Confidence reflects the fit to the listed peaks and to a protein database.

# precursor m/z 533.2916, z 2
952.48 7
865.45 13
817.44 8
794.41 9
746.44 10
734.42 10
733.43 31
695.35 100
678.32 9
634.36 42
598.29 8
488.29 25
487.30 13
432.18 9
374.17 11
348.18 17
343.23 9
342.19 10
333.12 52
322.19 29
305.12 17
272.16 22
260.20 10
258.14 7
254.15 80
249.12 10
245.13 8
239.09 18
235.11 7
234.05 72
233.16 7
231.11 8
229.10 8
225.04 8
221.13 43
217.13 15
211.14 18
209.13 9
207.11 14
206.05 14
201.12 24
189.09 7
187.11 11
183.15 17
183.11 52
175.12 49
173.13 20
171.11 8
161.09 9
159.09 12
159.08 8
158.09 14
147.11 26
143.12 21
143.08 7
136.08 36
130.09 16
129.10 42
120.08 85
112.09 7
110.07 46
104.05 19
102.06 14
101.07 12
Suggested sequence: LSAVPFEFR [confident, 99%]
Molecular formula: C51H76N12O13 | Calculated mass: 1064.5655 Da | Precursor error: +3.0 ppm | Cleavages seen: 7 of 8 | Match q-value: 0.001
Marked peaks:
ion	m/z
imm. E	102.06
imm. R-NH3	112.09
imm. F	120.08
y1-NH3	158.09
a2	173.13
y1	175.12
b2-H2O	183.11
b2	201.12
b3-H2O	254.15
internal SAV	258.14
b3	272.16
y2	322.19
y5^2	348.18
internal PFE	374.17
y4	598.29
y5-NH3	678.32
y5	695.35
y6	794.41
y7	865.45
y8	952.48

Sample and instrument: Digested with trypsin. Fragmentation: HCD; instrument: Q Exactive.